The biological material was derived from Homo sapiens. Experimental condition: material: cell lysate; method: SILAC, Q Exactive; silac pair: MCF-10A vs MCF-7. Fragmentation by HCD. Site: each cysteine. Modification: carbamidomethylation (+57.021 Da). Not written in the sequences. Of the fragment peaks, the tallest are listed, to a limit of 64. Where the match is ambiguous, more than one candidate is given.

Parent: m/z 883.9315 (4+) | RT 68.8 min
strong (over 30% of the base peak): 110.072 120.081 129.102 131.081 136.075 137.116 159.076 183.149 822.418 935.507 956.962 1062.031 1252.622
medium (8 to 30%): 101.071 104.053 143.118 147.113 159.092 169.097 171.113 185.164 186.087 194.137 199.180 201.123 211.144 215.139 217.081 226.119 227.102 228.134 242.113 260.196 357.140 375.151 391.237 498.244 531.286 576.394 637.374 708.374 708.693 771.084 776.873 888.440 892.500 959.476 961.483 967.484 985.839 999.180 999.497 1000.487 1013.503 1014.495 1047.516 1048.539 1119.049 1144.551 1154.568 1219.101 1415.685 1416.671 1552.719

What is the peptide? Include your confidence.
ASTDYDLSDKSINPLGGFVHYGEVTNDFVMLK
ID confidence: high

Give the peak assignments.
104.053 = imm(M), 110.072 = imm(H), 120.081 = imm(F), 129.102 = y_1-H2O, 131.081 = a_2, 136.075 = imm(Y), 143.118 = internal LG-CO, 147.113 = y_1, 159.076 = b_2, 171.113 = internal LG, 183.149 = internal PL-CO, 201.123 = internal LS, 211.144 = internal PL, 217.081 = internal TD, 228.134 = internal IN, 242.113 = b_3-H2O, 260.196 = y_2, 357.140 = b_4-H2O, 375.151 = b_4, 391.237 = y_3, 637.374 = y_5, 776.873 = y_13²⁺, 956.962 = y_17²⁺, 967.484 = y_8, 1013.503 = y_18²⁺, 1048.539 = y_9-H2O, 1062.031 = y_19²⁺, 1119.049 = y_20²⁺, 1154.568 = y_31³⁺, 1219.101 = y_22²⁺, 1252.622 = y_11, 1415.685 = y_12

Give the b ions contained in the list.
b2 and b4.

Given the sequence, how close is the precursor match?
Theory gives m/z 883.9290; the error is then +2.9 ppm.